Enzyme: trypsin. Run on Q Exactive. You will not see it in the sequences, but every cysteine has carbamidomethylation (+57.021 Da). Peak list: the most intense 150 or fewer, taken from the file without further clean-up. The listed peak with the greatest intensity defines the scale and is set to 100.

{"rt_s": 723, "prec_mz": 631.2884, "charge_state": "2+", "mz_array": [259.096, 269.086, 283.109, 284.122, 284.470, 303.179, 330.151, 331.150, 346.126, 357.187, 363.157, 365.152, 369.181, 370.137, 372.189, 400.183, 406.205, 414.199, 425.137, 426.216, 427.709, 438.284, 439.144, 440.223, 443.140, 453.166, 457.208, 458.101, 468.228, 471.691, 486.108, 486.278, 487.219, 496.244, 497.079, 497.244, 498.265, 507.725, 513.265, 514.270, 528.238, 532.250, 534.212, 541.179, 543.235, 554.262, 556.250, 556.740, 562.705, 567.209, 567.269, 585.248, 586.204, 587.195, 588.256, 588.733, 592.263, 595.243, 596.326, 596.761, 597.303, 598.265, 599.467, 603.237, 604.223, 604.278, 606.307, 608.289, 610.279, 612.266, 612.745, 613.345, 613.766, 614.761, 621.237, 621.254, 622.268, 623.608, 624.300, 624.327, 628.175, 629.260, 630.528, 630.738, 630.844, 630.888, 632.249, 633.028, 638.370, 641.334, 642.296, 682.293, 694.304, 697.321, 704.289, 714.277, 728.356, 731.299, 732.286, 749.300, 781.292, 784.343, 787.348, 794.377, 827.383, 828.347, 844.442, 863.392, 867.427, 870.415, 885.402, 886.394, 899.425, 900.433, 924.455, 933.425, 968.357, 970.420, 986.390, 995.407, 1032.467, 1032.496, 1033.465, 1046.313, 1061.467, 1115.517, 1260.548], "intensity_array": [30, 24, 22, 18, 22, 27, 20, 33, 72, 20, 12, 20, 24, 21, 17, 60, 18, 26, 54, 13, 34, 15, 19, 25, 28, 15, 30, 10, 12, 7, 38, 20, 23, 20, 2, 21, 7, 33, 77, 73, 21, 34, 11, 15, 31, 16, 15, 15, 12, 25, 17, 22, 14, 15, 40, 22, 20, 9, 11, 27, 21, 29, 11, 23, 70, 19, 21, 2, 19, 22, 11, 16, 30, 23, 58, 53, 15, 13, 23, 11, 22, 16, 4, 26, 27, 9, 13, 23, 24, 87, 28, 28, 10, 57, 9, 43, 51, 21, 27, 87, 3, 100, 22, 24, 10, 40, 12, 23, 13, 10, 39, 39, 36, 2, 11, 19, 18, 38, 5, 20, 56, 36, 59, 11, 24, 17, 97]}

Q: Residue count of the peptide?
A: Its length is 12 residues.

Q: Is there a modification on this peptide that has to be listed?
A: No modification to report.

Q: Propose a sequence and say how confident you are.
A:
  VDNALQSGNSQE 99%

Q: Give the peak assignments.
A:
  259.10 y2-NH3
  346.13 y3-NH3
  363.16 y3
  372.19 a4
  400.18 b4
  414.20 internal-DNAL
  496.24 b5-NH3
  513.27 b5
  534.21 y5
  603.24 y6-H2O
  604.22 y6-NH3
  621.25 y6
  624.30 b6-NH3
  641.33 b6
  728.36 b7
  731.30 y7-H2O
  732.29 y7-NH3
  749.30 y7
  899.43 b9
  900.43 b9 isotope
  933.43 y9

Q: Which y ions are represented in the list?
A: y3, y5, y6, y7 and y9.

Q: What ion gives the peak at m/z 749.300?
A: m/z 749.300, ion y7, the last 7 residues (QSGNSQE), charge 1+.